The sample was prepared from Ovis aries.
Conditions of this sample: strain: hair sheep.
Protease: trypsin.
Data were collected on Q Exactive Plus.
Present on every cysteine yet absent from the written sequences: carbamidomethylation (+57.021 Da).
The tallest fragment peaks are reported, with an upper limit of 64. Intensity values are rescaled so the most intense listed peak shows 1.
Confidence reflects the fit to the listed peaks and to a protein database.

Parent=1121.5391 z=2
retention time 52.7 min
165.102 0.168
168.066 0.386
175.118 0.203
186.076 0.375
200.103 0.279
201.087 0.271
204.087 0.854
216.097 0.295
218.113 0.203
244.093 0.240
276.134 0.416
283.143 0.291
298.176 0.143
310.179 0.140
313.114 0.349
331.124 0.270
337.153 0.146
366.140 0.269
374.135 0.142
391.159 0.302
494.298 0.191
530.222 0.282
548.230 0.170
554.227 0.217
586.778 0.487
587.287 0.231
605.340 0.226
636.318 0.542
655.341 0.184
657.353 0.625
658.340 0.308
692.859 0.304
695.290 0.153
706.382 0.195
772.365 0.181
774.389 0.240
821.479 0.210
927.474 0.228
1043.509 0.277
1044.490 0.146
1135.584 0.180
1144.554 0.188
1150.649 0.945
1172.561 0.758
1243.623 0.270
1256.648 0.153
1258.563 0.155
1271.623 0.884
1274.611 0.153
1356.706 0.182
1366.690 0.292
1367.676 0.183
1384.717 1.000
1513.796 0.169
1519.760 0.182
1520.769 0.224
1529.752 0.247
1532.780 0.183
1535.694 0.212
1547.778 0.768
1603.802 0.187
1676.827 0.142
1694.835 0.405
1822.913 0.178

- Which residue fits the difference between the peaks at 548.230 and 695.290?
  Gap 147.060: phenylalanine (F), residue mass 147.068.

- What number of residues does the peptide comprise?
  Residues: 19.

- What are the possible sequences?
  KPEHLTSSYEVLYFQDSQA
Estimated probability: 99%

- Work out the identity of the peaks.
  * 200.103 = y2-H2O
* 201.087 = y2-NH3
* 216.097 = internal-SQ
* 218.113 = y2
* 244.093 = internal-QD
* 276.134 = internal-FQ
* 313.114 = internal-QDS-H2O
* 331.124 = internal-QDS
* 391.159 = internal-FQD
* 530.222 = y5-H2O
* 548.230 = y5
* 554.227 = internal-YFQD
* 586.778 = b10^2
* 605.340 = b5
* 636.318 = b11^2
* 692.859 = b12^2
* 695.290 = y6
* 706.382 = b6
* 774.389 = b13^2
* 1043.509 = b9
* 1144.554 = a10
* 1172.561 = b10
* 1243.623 = a11
* 1271.623 = b11
* 1356.706 = a12
* 1366.690 = b12-H2O
* 1367.676 = b12-NH3
* 1384.717 = b12
* 1529.752 = b13-H2O
* 1547.778 = b13
* 1676.827 = b14-H2O
* 1694.835 = b14
* 1822.913 = b15

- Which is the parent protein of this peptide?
  Uncharacterized protein (LOC101111242, A0AC11CFU8), residues 116 to 134.

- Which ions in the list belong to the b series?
  b5, b6, b9, b10, b11, b12, b13, b14 and b15.

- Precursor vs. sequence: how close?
  The deviation from the calculated m/z of 1121.5368 is +2.1 ppm.

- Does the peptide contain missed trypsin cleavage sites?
  Zero.